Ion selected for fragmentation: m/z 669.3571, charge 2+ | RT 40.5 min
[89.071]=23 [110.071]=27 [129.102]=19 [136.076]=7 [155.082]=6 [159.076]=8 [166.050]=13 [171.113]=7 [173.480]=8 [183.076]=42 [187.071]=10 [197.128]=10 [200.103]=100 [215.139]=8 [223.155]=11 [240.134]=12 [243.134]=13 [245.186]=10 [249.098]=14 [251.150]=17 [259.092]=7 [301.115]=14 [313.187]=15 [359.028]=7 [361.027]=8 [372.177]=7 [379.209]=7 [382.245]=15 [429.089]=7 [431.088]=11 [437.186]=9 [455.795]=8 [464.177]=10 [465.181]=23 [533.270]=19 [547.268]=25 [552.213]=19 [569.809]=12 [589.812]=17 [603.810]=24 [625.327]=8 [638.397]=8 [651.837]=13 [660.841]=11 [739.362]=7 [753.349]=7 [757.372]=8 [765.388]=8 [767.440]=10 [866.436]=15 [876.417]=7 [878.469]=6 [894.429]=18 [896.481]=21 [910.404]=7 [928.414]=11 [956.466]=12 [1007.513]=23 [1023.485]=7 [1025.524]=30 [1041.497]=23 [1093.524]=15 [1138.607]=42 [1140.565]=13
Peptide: AQLEEEKQHLL (prob. 99%)
Modifications: none
Molecular formula: C58H96N16O20
Calculated mass: 1336.6987 Da
Explained intensity: 55%
Bonds covered: 8 of 10
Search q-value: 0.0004
Source protein: Kinesin light chain 2 (KLC2, Q9H0B6)
Measured neutral mass: 1336.700 Da
Fragment annotation:
[89.071]=23 [?] [110.071]=27 [Imm-H] [129.102]=19 [?] [136.076]=7 [?] [155.082]=6 [?] [159.076]=8 [?] [166.050]=13 [?] [171.113]=7 [?] [173.480]=8 [?] [183.076]=42 [b2-NH3] [187.071]=10 [?] [197.128]=10 [?] [200.103]=100 [b2] [215.139]=8 [internal-LE-CO] [223.155]=11 [internal-HL-CO] [240.134]=12 [?] [243.134]=13 [internal-LE] [245.186]=10 [y2] [249.098]=14 [?] [251.150]=17 [internal-HL] [259.092]=7 [internal-EE] [301.115]=14 [?] [313.187]=15 [b3] [359.028]=7 [?] [361.027]=8 [?] [372.177]=7 [internal-LEE] [379.209]=7 [internal-QHL] [382.245]=15 [y3] [429.089]=7 [?] [431.088]=11 [?] [437.186]=9 [?] [455.795]=8 [?] [464.177]=10 [?] [465.181]=23 [?] [533.270]=19 [?] [547.268]=25 [b9^2] [552.213]=19 [?] [569.809]=12 [y9^2] [589.812]=17 [?] [603.810]=24 [b10^2] [625.327]=8 [y10-NH3^2] [638.397]=8 [y5] [651.837]=13 [?] [660.841]=11 [precursor-NH3^2] [739.362]=7 [?] [753.349]=7 [?] [757.372]=8 [?] [765.388]=8 [?] [767.440]=10 [y6] [866.436]=15 [?] [876.417]=7 [?] [878.469]=6 [y7-H2O] [894.429]=18 [?] [896.481]=21 [y7] [910.404]=7 [?] [928.414]=11 [?] [956.466]=12 [b8] [1007.513]=23 [y8-H2O] [1023.485]=7 [?] [1025.524]=30 [y8] [1041.497]=23 [?] [1093.524]=15 [b9] [1138.607]=42 [y9] [1140.565]=13 [?]

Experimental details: Source organism: Homo sapiens. Measurement was carried out with no protease digestion. Recorded with HCD fragmentation (instrument: Orbitrap Fusion).